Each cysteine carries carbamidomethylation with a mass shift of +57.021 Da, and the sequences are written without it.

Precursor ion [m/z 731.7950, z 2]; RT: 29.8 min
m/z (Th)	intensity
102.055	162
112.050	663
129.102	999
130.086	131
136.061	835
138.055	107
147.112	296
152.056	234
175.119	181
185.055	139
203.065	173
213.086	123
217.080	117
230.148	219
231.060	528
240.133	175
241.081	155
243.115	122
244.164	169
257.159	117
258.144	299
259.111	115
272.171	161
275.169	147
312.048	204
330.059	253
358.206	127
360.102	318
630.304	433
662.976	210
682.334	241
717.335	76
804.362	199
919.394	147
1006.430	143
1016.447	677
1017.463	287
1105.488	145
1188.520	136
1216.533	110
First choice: DDESPDSSPEEQK
Estimated probability: 99%
Modifications: none
Elemental formula: C57H87N15O30
Calculated monoisotopic mass: 1461.5743 Da
Precursor error: +0.8 ppm
Share of listed intensity explained: 47%
Bond coverage: 9 of 12
Measured neutral mass: 1461.575 Da
Order not fixed by the main ion series: P9-E11
Matched peaks: 102.06 = immonium E | 129.10 = y1-H2O | 130.09 = y1-NH3 | 147.11 = y1 | 203.07 = a2 | 231.06 = b2 | 257.16 = y2-H2O | 258.14 = y2-NH3 | 275.17 = y2 | 360.10 = b3 | 630.30 = y5 | 717.34 = y6 | 804.36 = y7 | 919.39 = y8 | 1016.45 = y9

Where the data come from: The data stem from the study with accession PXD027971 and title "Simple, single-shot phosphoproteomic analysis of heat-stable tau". Species listed for the study: Macaca mulatta and Rattus norvegicus. Digestion: trypsin. Mass spectrometer: Q Exactive.